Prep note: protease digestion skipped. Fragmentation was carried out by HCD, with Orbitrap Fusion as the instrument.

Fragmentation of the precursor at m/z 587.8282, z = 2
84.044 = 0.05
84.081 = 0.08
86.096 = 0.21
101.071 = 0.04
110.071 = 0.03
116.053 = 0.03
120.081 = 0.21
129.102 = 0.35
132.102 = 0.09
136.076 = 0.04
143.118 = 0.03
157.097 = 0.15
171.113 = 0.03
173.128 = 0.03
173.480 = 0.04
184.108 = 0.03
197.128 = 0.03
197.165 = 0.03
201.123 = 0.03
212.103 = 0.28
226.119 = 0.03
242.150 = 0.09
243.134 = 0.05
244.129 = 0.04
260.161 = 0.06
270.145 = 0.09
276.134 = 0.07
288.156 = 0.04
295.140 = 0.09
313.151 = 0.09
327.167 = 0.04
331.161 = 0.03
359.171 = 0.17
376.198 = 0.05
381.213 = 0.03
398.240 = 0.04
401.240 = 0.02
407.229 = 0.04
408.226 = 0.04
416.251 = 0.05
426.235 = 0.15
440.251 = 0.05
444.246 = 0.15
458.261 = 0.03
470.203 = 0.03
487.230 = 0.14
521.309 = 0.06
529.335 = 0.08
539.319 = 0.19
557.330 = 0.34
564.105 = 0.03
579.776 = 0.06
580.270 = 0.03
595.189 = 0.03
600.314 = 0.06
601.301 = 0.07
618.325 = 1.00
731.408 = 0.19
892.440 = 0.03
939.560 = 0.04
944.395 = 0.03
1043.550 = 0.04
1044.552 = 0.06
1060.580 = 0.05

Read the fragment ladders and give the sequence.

The precursor at m/z 587.8282, charge 2+, has a neutral mass of 1173.642 Da.

y series, C-terminal residue first, counted from water plus a proton (19.018):
y1 132.102: +113.084 = L/I
y2 260.161: +128.059 = Q
y3 407.229: +147.068 = F
y5 618.325: +211.096 = tentatively N + P, order unknown
y6 731.408: +113.083 = L/I
From the last y ion to the intact peptide (MH+): 443.24 = a stretch of undetermined residues

In the b series, reading runs from the N-terminus and begins at a proton (1.007):
b(n) 157.097: +156.090 = tentatively R, or G + V, order unknown
b(n) 244.129: +87.032 = S
b(n) 331.161: +87.032 = S
b(n) 444.246: +113.085 = L/I
b(n) 557.330: +113.084 = L/I
b(n) 1043.550: +486.220 = a stretch of undetermined residues
From the final b ion to the full peptide (MH+, water subtracted): 113.09 = L/I

Putting the steps together: <156.090>SSLL<211.096>FQL. This is not a full sequence. L is written for L/I.

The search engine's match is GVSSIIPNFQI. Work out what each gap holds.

Gap 156.090 -> GV (156.090)
Gap 211.096 -> PN (211.096)
Its calculated mass is 1173.639 Da, and the precursor gives 1173.642.

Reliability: secure, 99%
Annotated peaks: immonium Q-NH3 84.044, immonium L/I 86.096, immonium Q 101.071, immonium F 120.081, a(2) 129.102, y(1) 132.102, b(2) 157.097, internal SI-CO 173.128, internal PN-CO 184.108, internal SI 201.123, internal PN 212.103, b(3)-H2O 226.119, y(2)-H2O 242.150, y(2)-NH3 243.134, b(3) 244.129, y(2) 260.161, internal SSI-H2O 270.145, internal FQ 276.134, internal SSI 288.156, b(4)-H2O 313.151, b(4) 331.161, internal PNF 359.171, internal SSII 401.240, y(3) 407.229, a(5) 416.251, b(5)-H2O 426.235, b(5) 444.246, internal PNFQ 487.230, a(6) 529.335, b(6)-H2O 539.319, b(6) 557.330, y(5)-NH3 601.301, y(5) 618.325, y(6) 731.408, b(10) 1043.550